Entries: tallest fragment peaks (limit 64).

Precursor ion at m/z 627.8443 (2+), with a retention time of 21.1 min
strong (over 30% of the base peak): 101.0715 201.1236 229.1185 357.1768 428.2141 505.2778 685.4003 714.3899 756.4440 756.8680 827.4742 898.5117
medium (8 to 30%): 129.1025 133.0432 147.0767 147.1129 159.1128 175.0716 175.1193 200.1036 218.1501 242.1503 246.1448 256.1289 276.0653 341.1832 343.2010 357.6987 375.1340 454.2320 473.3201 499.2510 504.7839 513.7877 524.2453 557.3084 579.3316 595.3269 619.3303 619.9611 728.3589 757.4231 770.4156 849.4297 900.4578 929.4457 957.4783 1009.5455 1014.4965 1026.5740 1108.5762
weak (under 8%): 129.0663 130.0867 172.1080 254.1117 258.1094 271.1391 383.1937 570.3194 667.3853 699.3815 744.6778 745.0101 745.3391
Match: DLQAAAPDRVAK 99%
Modified residues: none
Elemental formula: C53H91N17O18
Calculated mass: 1253.6728 Da
Matched intensity: 65%
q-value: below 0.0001
Source protein: Leu/Ile/Val/Thr-binding protein putative signal peptide (FRAAL1482, Q0RQN5)
Position in protein: 332-343
Fragment matches: y1 +K 147.1129, y2 +A 218.1501, y4 +RV 473.3201, y6 +PD 685.4003, y6++ 343.2010, y7 +A 756.4440, y8 +A 827.4742, y9 +A 898.5117, y10 +Q 1026.5740, y10++ 513.7877, b2 +DL 229.1185, b3 +Q 357.1768, b4 +A 428.2141, b5 +A 499.2510, b11 1108.5762, y1-H2O 129.1025, y1-NH3 130.0867, y6-H2O 667.3853, y10-NH3 1009.5455, y10-H2O++ 504.7839, y10-NH3++ 505.2778, a2 201.1236, prec-NH3++ 619.3303, internal-QA-CO 172.1080, internal-QA 200.1036, internal-QAA 271.1391, immonium Q 101.0715
Probably co-isolated: AGLGGGEPAATGAAR (2+, m/z 628.32): b2 129.0663, y1 175.1193, b3 242.1503, y8 714.3899, y10 900.4578, y11 957.4783, y12 1014.4965

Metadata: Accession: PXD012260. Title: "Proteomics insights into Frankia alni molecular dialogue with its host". Species of origin: Frankia alni ACN14a. The digest was prepared with trypsin. Acquisition was done on Q Exactive.